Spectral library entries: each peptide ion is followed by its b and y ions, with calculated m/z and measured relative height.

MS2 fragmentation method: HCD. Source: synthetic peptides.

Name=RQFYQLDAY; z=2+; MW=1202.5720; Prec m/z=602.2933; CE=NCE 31
m/z (Th), relative abundance, Annotation
182.0812, 530, y1+
253.1183, 220, y2+
285.1670, 70, b2+
298.1530, 30, b4++
362.1823, 90, b5++
432.2354, 200, b3+
595.2987, 400, b4+
723.3573, 620, b5+
836.4413, 140, b6+
951.4683, 1000, b7+
1022.5054, 260, b8+

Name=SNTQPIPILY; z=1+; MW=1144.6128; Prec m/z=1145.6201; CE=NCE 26
m/z (Th), relative abundance, Annotation
202.0822, 40, b2+
295.1652, 80, y2+
303.1299, 40, b3+
431.1885, 240, b4+
505.3021, 1000, y4+
528.2413, 140, b5+
641.3253, 650, b6+
715.4389, 560, y6+
738.3781, 30, b7+
843.4974, 30, y7+
851.4622, 220, b8+
944.5452, 20, y8+
964.5462, 180, b9+

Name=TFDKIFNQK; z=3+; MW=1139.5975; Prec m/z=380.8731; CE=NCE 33
m/z (Th), relative abundance, Annotation
147.1128, 1000, y1+
249.1234, 70, b2+
275.1714, 220, y2+
389.2143, 300, y3+
446.7480, 90, y7++
536.2827, 650, y4+
649.3668, 560, y5+
777.4617, 110, y6+

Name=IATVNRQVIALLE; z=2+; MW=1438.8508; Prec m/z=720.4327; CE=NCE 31
m/z (Th), relative abundance, Annotation
148.0604, 300, y1+
185.1284, 210, b2+
261.1445, 880, y2+
374.2286, 110, y3+
392.2272, 110, b7++
441.7614, 500, b8++
445.2657, 70, y4+
498.3035, 530, b9++
533.8220, 910, b10++
590.3641, 80, b11++
646.9061, 30, b12++
655.3886, 50, b6+
783.4471, 90, b7+
882.5156, 460, b8+
995.5997, 440, b9+
1066.6367, 1000, b10+
1179.7208, 990, b11+
1292.8049, 40, b12+

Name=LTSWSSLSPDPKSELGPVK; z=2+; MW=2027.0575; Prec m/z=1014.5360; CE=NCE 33
m/z (Th), relative abundance, Annotation
147.1128, 50, y1+
215.1390, 50, b2+
302.1711, 40, b3+
343.2340, 70, y3+
400.2554, 140, y4+
477.7846, 40, y9++
488.2504, 20, b4+
513.3395, 100, y5+
575.2824, 10, b5+
583.8244, 10, y11++
627.3405, 40, y12++
642.3821, 40, y6+
662.3144, 20, b6+
727.3985, 50, y14++
729.4141, 90, y7+
770.9145, 70, y15++
775.3985, 20, b7+
862.4305, 30, b8+
863.9542, 60, y16++
907.4702, 100, y17++
941.4833, 10, b18++
954.5618, 1000, y9+
1069.5887, 50, y10+
1074.5103, 40, b10+
1166.6416, 550, y11+
1253.6736, 400, y12+
1366.7577, 100, y13+
1453.7897, 110, y14+
1515.7325, 10, b14+
1540.8217, 110, y15+

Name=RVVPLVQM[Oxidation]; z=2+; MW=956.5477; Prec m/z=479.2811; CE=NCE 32
m/z (Th), relative abundance, Annotation
166.0532, 710, y1+
226.6526, 30, b4++
256.1768, 50, b2+
294.1118, 250, y2+
355.2452, 470, b3+
393.1802, 60, y3+
452.2980, 30, b4+
565.3820, 1000, b5+
603.3171, 100, y5+
664.4504, 940, b6+
792.5090, 370, b7+

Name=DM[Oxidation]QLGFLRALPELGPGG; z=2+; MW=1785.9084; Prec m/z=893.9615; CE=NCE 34
m/z (Th), relative abundance, Annotation
133.0608, 30, y2+
230.1135, 1000, y3+
263.0696, 130, b2+
287.1350, 610, y4+
391.1282, 170, b3+
400.2191, 180, y5+
489.2473, 10, b8++
504.2122, 50, b4+
524.7659, 40, b9++
529.2617, 20, y6+
626.3144, 470, y7+
629.8343, 10, b11++
694.3556, 30, b12++
739.3985, 20, y8+
750.8976, 20, b13++
966.5367, 70, y10+
977.4873, 30, b8+
1048.5244, 40, b9+
1079.6207, 50, y11+
1161.6085, 300, b10+
1226.6892, 30, y12+
1283.7107, 160, y13+
1387.7039, 70, b12+
1396.7947, 40, y14+
1500.7880, 40, b13+
1557.8093, 20, b14+

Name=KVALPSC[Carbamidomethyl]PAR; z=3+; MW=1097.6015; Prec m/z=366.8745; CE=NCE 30
m/z (Th), relative abundance, Annotation
172.1080, 140, y3++
175.1190, 350, y1+
246.1561, 120, y2+
298.6920, 40, b6++
299.2078, 70, b3+
343.2088, 1000, y3+
344.1658, 50, y6++
412.2918, 580, b4+
503.2395, 220, y4+
590.2715, 170, y5+
596.3766, 140, b6+
687.3243, 30, y6+

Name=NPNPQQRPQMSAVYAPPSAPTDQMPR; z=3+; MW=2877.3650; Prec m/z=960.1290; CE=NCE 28
m/z (Th), relative abundance, Annotation
212.1030, 180, b2+
326.1459, 70, b3+
422.7027, 40, y7++
531.2708, 160, y4+
550.2637, 100, y10++
598.7900, 1000, y11++
634.3086, 40, y12++
675.3226, 170, b12++
724.8568, 220, b13++
806.3884, 90, b14++
835.4169, 50, b7+
841.9070, 90, b15++
844.3982, 170, y7+
915.4353, 50, y8+
1002.4673, 70, y9+
1060.5283, 30, b9+
1099.5200, 290, y10+
1100.5355, 130, y20++
1164.5648, 30, y21++
1196.5729, 960, y11+
1267.6100, 150, y12+
1277.1205, 110, y23++
1278.6008, 70, b11+
1349.6379, 30, b12+
1430.6732, 90, y13+
1448.7063, 50, b13+
1682.8068, 200, b15+

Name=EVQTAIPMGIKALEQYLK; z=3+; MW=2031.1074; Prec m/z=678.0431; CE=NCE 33
m/z (Th), relative abundance, Annotation
147.1128, 70, y1+
229.1183, 50, b2+
260.1969, 60, y2+
357.1768, 30, b3+
423.2602, 30, y3+
496.7924, 30, y8++
551.3188, 40, y4+
581.8452, 40, y10++
647.3654, 50, y11++
680.3614, 50, y5+
695.8918, 1000, y12++
752.4338, 160, y13++
787.9524, 90, y14++
793.4454, 50, y6+
838.4762, 120, y15++
864.4825, 130, y7+
902.5055, 40, y16++
992.5775, 120, y8+
1162.6830, 70, y10+
1293.7235, 40, y11+
1390.7762, 190, y12+

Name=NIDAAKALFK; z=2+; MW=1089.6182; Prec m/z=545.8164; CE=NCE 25
m/z (Th), relative abundance, Annotation
147.1128, 150, y1+
228.1343, 610, b2+
294.1812, 120, y2+
343.1612, 150, b3+
374.7394, 20, y7++
407.2653, 30, y3+
414.1983, 60, b4+
432.2529, 300, y8++
478.3024, 110, y4+
485.2354, 50, b5+
488.7949, 260, y9++
606.3973, 80, y5+
677.4344, 130, y6+
684.3675, 30, b7+
748.4716, 180, y7+
797.4516, 60, b8+
863.4985, 1000, y8+
944.5200, 60, b9+